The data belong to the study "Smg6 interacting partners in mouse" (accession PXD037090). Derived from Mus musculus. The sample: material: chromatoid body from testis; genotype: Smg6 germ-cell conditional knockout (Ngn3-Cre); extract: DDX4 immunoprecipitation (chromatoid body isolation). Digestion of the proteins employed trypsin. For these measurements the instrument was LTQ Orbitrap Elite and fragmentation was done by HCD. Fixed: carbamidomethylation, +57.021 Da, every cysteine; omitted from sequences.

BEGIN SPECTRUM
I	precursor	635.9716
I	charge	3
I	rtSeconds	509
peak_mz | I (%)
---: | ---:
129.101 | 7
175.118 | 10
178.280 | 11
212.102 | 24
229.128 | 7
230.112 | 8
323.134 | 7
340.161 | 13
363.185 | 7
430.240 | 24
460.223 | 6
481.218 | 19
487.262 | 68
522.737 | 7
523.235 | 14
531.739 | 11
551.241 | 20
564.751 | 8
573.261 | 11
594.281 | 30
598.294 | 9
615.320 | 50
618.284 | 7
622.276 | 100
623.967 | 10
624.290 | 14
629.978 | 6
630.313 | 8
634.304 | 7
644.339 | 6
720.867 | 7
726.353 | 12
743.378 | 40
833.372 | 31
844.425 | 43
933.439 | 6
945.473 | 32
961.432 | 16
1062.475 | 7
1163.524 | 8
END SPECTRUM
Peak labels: y1+ +R at 175.118, y4+ +PSA at 430.240, y5+ +G at 487.262, y6+ +Q at 615.320, y7+ +Q at 743.378, y8+ +T at 844.425, y9+ +T at 945.473, b4+ at 551.241, b5+ +A at 622.276, b7+ +PN at 833.372, b8+ +Q at 961.432, b8++ at 481.218, b9+ +T at 1062.475, b9++ at 531.739, b10+ +T at 1163.524, y2-NH3+ at 229.128, y6-NH3+ at 598.294, y7-NH3+ at 726.353, y7-H2O++ at 363.185, y12-NH3++ at 634.304, b9-H2O++ at 522.737, b10-H2O++ at 573.261, a5+ at 594.281, a8+ at 933.439, int(PN) at 212.102, int(QT) at 230.112, int(PNQ) at 340.161
Ranking:
1. RAYCAPNQTTQQGPSAR (prob. 99%)
Molecular formula: C77H124N28O27S; Calculated monoisotopic mass: 1904.8911 Da; Mass error: +1.0 ppm; Cleavages seen: 10 of 16; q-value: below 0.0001; Source protein: Polyadenylate-binding protein (Pabpc6, Q9D4E6); Location: 430-446; Measured neutral mass: 1904.893 Da; Residues whose order the peaks leave open: R1-C4, P6-N7, P14-A16